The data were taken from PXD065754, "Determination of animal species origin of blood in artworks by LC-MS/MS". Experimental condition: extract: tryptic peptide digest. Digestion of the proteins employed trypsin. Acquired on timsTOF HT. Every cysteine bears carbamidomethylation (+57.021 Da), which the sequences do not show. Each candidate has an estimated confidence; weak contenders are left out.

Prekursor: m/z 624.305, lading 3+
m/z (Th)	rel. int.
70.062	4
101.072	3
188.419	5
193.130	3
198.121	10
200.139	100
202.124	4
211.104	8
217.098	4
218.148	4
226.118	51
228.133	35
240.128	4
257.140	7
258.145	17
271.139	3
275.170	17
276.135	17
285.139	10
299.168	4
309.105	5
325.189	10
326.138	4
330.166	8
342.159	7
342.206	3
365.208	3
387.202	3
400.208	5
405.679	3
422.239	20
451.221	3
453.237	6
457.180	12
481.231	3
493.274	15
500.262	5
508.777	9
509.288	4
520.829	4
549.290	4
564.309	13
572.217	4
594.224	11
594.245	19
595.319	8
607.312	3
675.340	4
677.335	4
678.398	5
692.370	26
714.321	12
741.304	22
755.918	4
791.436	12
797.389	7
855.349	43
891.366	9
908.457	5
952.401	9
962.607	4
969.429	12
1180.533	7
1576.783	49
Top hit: HFGHDFNPQVQAAFQK
Certainty: 99%
Other candidates: n/a
Mods: none
Chemical formula: C86H119N25O23
Share of listed intensity explained: 37%
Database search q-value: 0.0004
Observed mass: 1869.893 Da
Peptide ends: one end was not made by the enzyme
Stretches of unproven order: H1-G3, H4-D5, Q15-K16
Marked peaks: 101.072 immonium Q; 257.140 a2; 258.145 y2-NH3; 271.139 int QAA; 275.170 y2; 299.168 int VQA; 342.159 b3; 422.239 y3; 457.180 int FGHD; 493.274 y4; 500.262 y9-NH3++; 508.777 y9++; 564.309 y5; 594.245 b5; 595.319 int PQVQAA; 675.340 y6-NH3; 692.370 y6; 741.304 b6; 791.436 y7; 855.349 b7; 952.401 b8